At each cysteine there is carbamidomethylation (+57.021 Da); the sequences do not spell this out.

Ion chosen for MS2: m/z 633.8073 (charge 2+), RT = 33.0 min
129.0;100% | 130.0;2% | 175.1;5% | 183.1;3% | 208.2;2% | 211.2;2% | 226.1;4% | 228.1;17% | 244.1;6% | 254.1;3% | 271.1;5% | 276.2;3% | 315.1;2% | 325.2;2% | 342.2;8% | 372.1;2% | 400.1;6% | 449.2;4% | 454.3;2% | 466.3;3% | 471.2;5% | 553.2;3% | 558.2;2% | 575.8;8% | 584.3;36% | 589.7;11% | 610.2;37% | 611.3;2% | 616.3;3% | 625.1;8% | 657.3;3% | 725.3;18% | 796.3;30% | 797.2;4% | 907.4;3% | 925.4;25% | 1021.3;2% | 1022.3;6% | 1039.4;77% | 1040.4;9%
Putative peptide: VKNEADGSW(+3.99)TR
Confidence: 90%
Also possible: none close
Modified residues: oxidation to kynurenine on W9 | Elemental formula: C52H83N17O20 | Monoisotopic mass: 1265.6000 Da | Explained intensity: 64% | Backbone bonds with an ion: 10 of 10 | Organism: Salmonella phage | Order taken from the database: none
Fragment matches: y(1) = 175.1; b(2)-NH3 = 211.2; b(2) = 228.1; y(2) = 276.2; b(3)-NH3 = 325.2; b(3) = 342.2; y(3)-NH3 = 449.2; b(4)-NH3 = 454.3; y(3) = 466.3; b(4) = 471.2; y(4) = 553.2; y(10)++ = 584.3; y(5) = 610.2; y(5) 13C = 611.3; b(6) = 657.3; y(6) = 725.3; y(7) = 796.3; y(7) 13C = 797.2; y(8)-H2O = 907.4; y(8) = 925.4; y(9)-H2O = 1021.3; y(9)-NH3 = 1022.3; y(9) = 1039.4; y(9) 13C = 1040.4

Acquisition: Species of origin: Salmonella phage SPN3US. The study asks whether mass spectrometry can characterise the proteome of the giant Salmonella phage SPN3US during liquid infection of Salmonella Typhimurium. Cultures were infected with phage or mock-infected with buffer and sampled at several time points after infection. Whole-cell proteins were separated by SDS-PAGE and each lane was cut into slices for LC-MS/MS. The sample: material: cells; medium: M9CA medium with glucose. Digestion: trypsin. Spectrometer: Orbitrap Fusion Lumos. Fragment m/z values are accurate only to about 0.5.